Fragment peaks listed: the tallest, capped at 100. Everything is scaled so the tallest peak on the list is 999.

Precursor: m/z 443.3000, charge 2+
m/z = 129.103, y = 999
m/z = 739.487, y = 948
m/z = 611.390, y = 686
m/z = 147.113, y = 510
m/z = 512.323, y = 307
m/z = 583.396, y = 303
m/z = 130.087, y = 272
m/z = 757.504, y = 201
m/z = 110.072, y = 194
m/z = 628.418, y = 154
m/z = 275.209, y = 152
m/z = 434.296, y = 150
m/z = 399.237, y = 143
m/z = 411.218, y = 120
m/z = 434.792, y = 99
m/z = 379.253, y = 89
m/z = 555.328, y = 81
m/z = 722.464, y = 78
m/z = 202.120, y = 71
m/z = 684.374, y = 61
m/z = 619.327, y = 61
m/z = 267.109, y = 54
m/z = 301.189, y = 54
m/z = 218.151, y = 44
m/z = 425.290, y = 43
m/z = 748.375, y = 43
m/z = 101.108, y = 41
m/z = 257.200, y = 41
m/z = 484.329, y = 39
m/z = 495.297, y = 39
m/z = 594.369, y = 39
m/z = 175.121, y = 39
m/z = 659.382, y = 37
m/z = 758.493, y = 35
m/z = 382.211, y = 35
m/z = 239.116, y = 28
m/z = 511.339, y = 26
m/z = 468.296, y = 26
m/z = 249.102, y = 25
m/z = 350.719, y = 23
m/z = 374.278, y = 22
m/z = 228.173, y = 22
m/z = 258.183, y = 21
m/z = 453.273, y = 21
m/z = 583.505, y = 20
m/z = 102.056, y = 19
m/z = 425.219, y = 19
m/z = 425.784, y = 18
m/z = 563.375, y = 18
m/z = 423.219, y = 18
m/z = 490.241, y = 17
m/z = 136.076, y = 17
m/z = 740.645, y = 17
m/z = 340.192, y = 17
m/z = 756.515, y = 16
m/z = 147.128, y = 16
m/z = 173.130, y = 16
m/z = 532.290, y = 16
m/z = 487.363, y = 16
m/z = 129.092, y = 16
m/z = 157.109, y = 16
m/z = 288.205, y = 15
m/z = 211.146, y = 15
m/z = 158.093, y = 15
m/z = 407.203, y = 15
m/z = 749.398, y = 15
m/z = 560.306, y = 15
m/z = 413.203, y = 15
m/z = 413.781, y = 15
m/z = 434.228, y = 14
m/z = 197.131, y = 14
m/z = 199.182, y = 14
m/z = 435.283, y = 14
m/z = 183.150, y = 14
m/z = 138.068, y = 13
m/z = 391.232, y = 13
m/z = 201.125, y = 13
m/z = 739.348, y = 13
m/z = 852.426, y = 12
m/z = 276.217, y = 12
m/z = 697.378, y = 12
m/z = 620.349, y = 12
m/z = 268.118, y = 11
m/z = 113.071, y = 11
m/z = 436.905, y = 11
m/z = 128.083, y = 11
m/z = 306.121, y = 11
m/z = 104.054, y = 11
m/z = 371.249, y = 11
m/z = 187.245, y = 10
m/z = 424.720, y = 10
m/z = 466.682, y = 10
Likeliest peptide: RIEIVKK, 0.45 / RIELVKK, 0.45
Mass alone cannot separate the I and L versions.
Assigned peaks (best match): y1 147.11 | y2 275.21 | y3 374.28 | y4 487.36 | b3 399.24 | b4 512.32 | b5 611.39 | b6 739.49 | y1-H2O 129.10 | y1-NH3 130.09 | y2-H2O 257.20 | y2-NH3 258.18 | b3-NH3 382.21 | b4-NH3 495.30 | b5-NH3 594.37 | b6-NH3 722.46 | a4 484.33 | a5 583.40 | prec-H2O²⁺ 434.30 | internal VK 228.17 | immonium K 101.11 | immonium E 102.06

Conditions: Species listed for the study: Nitratidesulfovibrio vulgaris str. Hildenborough and Methanococcus maripaludis S2. Sample details: material: whole cells; medium: CCMA medium, anaerobic, 37 °C; time: stationary phase. Peptides were generated by digestion with trypsin. Instrument used: Orbitrap Exploris 480. Fragmentation used: HCD.